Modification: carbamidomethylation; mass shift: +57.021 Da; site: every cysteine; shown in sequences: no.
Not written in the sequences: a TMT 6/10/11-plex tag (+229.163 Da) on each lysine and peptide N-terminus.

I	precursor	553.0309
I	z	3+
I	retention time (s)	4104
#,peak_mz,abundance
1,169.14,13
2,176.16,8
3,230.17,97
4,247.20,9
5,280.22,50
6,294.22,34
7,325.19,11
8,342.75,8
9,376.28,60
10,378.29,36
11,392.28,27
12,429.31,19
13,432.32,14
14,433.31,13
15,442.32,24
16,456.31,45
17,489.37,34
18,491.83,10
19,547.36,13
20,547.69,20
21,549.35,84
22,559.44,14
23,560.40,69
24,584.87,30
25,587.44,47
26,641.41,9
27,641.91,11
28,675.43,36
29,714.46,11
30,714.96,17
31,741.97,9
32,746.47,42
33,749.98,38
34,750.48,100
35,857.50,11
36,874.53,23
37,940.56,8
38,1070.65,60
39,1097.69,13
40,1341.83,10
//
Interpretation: KPVQADALK, firm
PTMs: only the fixed ones
Formula: C67[13C]12H136N15[15N]3O19
Precursor error: +10.0 ppm
Intensity explained: 68%
Cleavages seen: 8 of 8
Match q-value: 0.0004
Protein match: Putative cell wall binding repeat 2-containing protein (Dhaf_4483, B8FWI6)
Position in protein: 724-732
Fragment annotation: 376.28 y1, 489.37 y2, 560.40 y3, 675.43 y4, 746.47 y5, 874.53 y6, 1070.65 y8, 587.44 b1, 294.22 b1++, 342.75 b2++, 392.28 b3++, 456.31 b4++, 491.83 b5++, 1097.69 b6, 549.35 b6++, 584.87 b7++, 641.41 b8++, 857.50 y6-NH3, 559.44 a1, 547.36 p-NH3+++, 325.19 internal PVQ, 230.17 whole tag, 547.69 p-NH3+++ isotope, 641.91 b8++ isotope

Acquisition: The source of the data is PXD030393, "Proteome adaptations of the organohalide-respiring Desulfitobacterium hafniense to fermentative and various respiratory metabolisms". The origin of the sample is Desulfitobacterium hafniense DCB-2. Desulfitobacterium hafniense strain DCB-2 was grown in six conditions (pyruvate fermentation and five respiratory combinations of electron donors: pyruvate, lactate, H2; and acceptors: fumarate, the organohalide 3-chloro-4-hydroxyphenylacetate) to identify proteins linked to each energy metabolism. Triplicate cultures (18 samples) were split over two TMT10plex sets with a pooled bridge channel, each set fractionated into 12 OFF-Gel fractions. Sample conditions: strain: DCB-2; material: cells; extract: OFF-Gel peptide fraction; fraction: 11. Digestion of the proteins employed trypsin. Fragmentation was carried out by HCD, with Orbitrap Fusion Lumos as the instrument.